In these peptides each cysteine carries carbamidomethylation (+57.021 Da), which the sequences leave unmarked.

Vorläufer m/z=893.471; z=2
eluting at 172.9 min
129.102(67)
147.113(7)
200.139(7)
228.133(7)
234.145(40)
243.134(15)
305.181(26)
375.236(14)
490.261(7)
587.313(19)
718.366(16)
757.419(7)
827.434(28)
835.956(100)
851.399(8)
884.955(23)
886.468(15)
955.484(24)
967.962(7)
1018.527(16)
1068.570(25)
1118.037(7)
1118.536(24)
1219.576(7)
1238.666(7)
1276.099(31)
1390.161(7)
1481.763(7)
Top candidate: DIREEAIQLGLNEASK, probability 0.99
Formula: C75H128N22O28 | Calculated monoisotopic mass: 1784.9268 Da | Matched intensity: 68% | Bonds covered: 8 of 15 | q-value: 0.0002 | Protein: Fatty acid oxidation complex subunit alpha (fadB, Q88L02) | Location: 344-359 | Taxon: Pseudomonas putida
Peak identities:
y1-H2O: 129.102
y1: 147.113
internal LN-CO: 200.139
internal LN: 228.133
y2: 234.145
y3: 305.181
y7: 718.366
b7: 827.434
y15²⁺: 835.956
prec-NH3²⁺: 884.955
b8: 955.484
b9: 1068.570
b11: 1238.666
b13: 1481.763

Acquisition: Derived from Pseudomonas putida KT2440. Experimental condition: strain: PaW85 (KT2440 isogenic); material: whole cells; genotype: wild type; medium: M9 glucose + casamino acids; time: mid-log phase. Digestion: trypsin. Instrument used: LTQ Orbitrap XL.